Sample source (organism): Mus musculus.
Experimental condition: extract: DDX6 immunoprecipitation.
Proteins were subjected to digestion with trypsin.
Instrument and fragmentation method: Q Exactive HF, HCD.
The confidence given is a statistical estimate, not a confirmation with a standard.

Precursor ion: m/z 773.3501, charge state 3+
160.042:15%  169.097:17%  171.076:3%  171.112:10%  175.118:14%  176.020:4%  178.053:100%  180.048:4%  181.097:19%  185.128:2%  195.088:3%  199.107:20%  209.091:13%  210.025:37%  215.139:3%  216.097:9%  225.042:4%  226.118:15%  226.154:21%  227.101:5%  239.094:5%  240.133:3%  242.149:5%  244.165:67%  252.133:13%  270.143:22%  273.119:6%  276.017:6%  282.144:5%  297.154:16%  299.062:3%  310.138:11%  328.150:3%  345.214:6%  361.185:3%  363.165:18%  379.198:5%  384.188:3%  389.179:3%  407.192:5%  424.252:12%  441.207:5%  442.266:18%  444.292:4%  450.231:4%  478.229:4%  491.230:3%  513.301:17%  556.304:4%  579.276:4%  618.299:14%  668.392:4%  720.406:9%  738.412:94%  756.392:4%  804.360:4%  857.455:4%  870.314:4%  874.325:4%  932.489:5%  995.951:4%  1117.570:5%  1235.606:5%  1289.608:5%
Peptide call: EPTPATNGC(+57.02)TGDANGHPQAPTPK, 0.99
Modified residues: carbamidomethylation on C9
Error: -4.7 ppm
Backbone bonds with an ion: 11 of 22
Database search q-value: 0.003
Protein: Inositol-3-phosphate synthase 1 (Isyna1, Q9JHU9)
Position in protein: 531-553
Organism: Mus musculus
Neutral mass: 2317.028 Da
Residues whose order the peaks leave open: E1-P2, P4-N7, G8-T10, G11-D12, A13-N14, G15-H16, P17-Q18, P22-K23
Matched peaks: y(7) (738.41), y(2) (244.17), internal TPA (270.14), y(2)-H2O (226.15), a(2) (199.11), y(4) (442.27), y(5) (513.30), internal PA (169.10), internal PQA (297.15), internal PQ (226.12), b(2)-H2O (209.09), internal TPA-H2O (252.13), y(4)-H2O (424.25), b(3)-H2O (310.14), y(7)-H2O (720.41), internal TN (216.10), internal TNG (273.12), y(3) (345.21), y(9) (932.49), y(11) (1117.57), b(4)-H2O (407.19), y(13) (1289.61), internal PATNG (441.21), b(2) (227.10), y(16)^2 (804.36), y(20)^2 (995.95), b(5)-H2O (478.23), y(8)-H2O (857.46), b(6)-H2O (579.28), internal PATN (384.19), b(3) (328.15), internal GH (195.09)